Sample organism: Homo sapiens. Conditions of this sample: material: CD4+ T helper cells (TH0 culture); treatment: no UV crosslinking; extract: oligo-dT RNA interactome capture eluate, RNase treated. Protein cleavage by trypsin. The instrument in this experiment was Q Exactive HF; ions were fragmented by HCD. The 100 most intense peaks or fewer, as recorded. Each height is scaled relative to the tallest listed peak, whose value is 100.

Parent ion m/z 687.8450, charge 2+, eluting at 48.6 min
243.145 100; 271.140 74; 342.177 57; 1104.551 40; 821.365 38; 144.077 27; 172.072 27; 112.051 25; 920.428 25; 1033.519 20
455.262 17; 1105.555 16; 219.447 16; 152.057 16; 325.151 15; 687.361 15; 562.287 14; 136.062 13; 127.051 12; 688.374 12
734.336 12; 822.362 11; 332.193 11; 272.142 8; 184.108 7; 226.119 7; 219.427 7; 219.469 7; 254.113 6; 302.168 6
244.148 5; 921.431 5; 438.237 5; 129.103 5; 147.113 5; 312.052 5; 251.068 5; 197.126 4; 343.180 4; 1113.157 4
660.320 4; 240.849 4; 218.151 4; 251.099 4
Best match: [Carbamidomethyl]-NVALVSGDTENAK (prob. 0.65)
Observed mass: 1373.675 Da
What each peak is: 243.145 = a2, 271.140 = b2, 342.177 = b3, 1104.551 = y11, 821.365 = y8, 144.077 = a1, 172.072 = b1, 920.428 = y9, 1033.519 = y10, 455.262 = b4, 1105.555 = y11+i, 325.151 = b3-17, 562.287 = y5, 734.336 = y7, 822.362 = y8+i, 332.193 = y3, 272.142 = b2+i, 254.113 = b2-17, 244.148 = a2+i, 921.431 = y9+i, 438.237 = b4-17, 129.103 = y1-18, 147.113 = y1, 343.180 = b3+i, 218.151 = y2